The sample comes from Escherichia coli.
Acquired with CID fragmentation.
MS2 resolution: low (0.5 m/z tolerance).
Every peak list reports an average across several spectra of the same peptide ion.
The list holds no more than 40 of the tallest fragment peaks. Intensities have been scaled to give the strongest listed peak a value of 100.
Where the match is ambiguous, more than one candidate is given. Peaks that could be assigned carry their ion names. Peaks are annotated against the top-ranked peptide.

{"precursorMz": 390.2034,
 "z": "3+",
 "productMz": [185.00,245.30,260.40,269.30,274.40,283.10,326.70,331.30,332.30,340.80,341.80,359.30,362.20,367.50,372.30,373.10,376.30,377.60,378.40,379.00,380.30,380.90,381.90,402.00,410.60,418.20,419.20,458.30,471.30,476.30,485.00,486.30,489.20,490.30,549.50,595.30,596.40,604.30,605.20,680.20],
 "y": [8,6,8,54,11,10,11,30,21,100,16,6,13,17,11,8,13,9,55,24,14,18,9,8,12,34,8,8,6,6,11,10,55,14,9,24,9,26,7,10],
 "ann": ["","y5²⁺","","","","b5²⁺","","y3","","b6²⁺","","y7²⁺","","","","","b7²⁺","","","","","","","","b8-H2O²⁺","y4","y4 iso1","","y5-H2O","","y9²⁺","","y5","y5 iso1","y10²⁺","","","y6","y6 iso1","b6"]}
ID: AEHNLDASAIK
Conf.: high
Could also be: n/a
Mods: none; Explained intensity: 49%; Backbone bonds with an ion: 7 of 10